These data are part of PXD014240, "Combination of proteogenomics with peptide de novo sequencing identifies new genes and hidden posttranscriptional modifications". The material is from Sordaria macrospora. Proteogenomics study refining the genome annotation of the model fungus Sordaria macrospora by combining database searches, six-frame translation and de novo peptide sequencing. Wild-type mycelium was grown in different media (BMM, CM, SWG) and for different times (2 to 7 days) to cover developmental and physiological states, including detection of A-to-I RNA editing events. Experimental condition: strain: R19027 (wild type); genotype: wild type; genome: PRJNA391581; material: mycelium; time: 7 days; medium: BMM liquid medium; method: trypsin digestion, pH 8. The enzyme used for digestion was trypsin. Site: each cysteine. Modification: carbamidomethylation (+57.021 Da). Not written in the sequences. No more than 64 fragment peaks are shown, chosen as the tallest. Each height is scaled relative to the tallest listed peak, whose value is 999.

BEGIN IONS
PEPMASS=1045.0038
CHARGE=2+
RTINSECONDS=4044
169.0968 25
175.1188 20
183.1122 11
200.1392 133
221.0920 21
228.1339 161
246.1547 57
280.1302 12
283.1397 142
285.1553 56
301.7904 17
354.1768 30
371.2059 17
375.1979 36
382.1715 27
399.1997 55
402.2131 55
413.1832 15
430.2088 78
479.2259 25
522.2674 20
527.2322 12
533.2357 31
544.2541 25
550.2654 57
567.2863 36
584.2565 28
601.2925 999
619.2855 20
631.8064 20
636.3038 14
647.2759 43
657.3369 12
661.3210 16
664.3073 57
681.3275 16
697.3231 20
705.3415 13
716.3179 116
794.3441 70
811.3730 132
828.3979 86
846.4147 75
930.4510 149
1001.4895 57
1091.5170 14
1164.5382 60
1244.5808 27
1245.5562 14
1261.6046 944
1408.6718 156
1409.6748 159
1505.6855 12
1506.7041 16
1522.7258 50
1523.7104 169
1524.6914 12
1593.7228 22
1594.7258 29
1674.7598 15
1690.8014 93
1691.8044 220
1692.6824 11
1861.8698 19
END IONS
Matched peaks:
175.1188,y1 +R
246.1547,y2 +A
375.1979,y3 +E
601.2925,y5 +PE
716.3179,y6 +D
930.4510,y8 +TI
1001.4895,y9 +A
1261.6046,y11 +PY
1408.6718,y12 +F
1522.7258,y13 +N
1690.8014,y15 +PA
1861.8698,y17 +GN
228.1339,b2 +NL
285.1553,b3 +G
399.1997,b4 +N
567.2863,b6 +PA
681.3275,b7 +N
828.3979,b8 +F
1244.5808,y11-NH3
1505.6855,y13-NH3
382.1715,b4-NH3
479.2259,b5-NH3
550.2654,b6-NH3
664.3073,b7-NH3
811.3730,b8-NH3
200.1392,a2
371.2059,a4
169.0968,int(PA)
283.1397,int(NPA)
430.2088,int(PANF)
661.3210,int(PYATID)
1409.6748,y12 M+1
Ranked matches:
#1 NLGNPANFPYATIDPEEAR - 99%
Modifications: none; Theoretical neutral mass: 2087.9912 Da; Protein match: Obg-like ATPase 1 (SMACR_04940, A0A8S8ZFH1); Position in protein: 251-269; Measured neutral mass: 2087.993 Da; Peptide ends: one end was not made by the enzyme; Residues the ladder does not order: N1-L2, P5-A6, P9-Y10, T12-I13, P15-E16